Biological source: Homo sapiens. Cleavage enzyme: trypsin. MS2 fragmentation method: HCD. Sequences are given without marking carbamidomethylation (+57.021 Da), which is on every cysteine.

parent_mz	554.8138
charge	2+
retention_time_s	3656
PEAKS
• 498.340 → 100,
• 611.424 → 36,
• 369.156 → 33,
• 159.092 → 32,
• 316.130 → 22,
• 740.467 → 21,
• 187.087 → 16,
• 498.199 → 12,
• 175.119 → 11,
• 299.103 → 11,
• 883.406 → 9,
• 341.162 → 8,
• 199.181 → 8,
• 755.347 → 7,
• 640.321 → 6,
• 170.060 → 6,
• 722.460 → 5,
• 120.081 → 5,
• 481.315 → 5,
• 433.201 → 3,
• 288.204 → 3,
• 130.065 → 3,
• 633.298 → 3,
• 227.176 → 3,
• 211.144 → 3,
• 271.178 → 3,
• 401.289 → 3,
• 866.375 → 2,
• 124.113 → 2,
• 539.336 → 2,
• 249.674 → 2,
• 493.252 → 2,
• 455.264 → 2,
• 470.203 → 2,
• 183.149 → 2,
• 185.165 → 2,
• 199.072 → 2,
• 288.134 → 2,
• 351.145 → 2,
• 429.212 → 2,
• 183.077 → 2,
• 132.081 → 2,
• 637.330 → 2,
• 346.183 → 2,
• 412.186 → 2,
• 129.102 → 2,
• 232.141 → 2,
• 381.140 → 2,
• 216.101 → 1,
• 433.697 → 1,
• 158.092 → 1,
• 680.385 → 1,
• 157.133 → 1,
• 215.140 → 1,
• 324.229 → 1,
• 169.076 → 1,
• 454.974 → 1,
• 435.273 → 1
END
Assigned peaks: 175.119 is y1; 288.204 is y2; 401.289 is y3; 498.340 is y4; 249.674 is y4²⁺; 611.424 is y5; 740.467 is y6; 183.077 is b2; 369.156 is b3; 498.199 is b4; 158.092 is y1-NH3; 271.178 is y2-NH3; 481.315 is y4-NH3; 722.460 is y6-H2O; 455.264 is y7-NH3²⁺; 351.145 is b3-H2O; 341.162 is a3; 470.203 is a4; 183.149 is internal LP-CO; 199.181 is internal LL-CO; 211.144 is internal LP; 227.176 is internal LL; 288.134 is internal WE-CO; 316.130 is internal WE; 324.229 is internal LPL; 429.212 is internal WEL; 159.092 is immonium W
Sequence: [Gln->pyro-Glu]-QAWELPLLR
ID confidence: firm
Mods: cyclisation to pyroglutamate on the N-terminus | Cleavages seen: 7 of 8 | Taxon: Homo sapiens | Neutral mass: 1107.613 Da | Residues the ladder does not order: Q1-A2